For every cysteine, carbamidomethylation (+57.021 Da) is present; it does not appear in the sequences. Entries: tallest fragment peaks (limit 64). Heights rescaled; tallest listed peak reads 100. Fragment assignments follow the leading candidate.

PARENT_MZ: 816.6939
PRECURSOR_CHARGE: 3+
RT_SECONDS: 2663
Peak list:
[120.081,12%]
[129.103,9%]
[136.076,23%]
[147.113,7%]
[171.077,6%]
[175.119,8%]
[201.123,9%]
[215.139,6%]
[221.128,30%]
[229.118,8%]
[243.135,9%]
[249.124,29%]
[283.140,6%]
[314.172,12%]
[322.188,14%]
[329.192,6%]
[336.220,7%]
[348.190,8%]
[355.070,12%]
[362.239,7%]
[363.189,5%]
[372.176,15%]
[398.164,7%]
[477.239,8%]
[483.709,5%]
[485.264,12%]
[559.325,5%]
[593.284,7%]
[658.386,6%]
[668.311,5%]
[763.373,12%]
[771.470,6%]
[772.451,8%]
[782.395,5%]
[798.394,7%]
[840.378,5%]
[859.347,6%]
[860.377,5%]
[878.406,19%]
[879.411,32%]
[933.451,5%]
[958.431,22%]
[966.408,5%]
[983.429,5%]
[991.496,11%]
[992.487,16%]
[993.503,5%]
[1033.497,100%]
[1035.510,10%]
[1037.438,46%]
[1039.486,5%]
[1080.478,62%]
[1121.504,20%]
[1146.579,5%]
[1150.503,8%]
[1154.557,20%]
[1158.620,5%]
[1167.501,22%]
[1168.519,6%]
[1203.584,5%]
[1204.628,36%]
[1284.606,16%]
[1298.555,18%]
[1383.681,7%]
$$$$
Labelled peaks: y1 +R (175.119), y2 +F (322.188), y8 (983.429), y9 +P (1080.478), y10 +S (1167.501), y11 +M (1298.555), b11 (966.408), b11 2+ (483.709), b12 +A (1037.438), F immonium (120.081)
Leading candidate: HTGAGDQGGGQALMSPGSCLEDFR, probability 90%
Modifications: only the fixed ones
Error: +0.2 ppm
Explained intensity: 23%
Bonds covered: 8 of 23
From protein: Collagen alpha-4(IV) chain (COL4A4, P53420)
Neutral mass: 2447.060 Da
Peptide ends: one end was not made by the enzyme

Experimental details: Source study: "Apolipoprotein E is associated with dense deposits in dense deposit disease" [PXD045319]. The sample was sourced from Homo sapiens. Experimental condition: material: laser-microdissected glomeruli (FFPE kidney biopsy). Protease used: trypsin.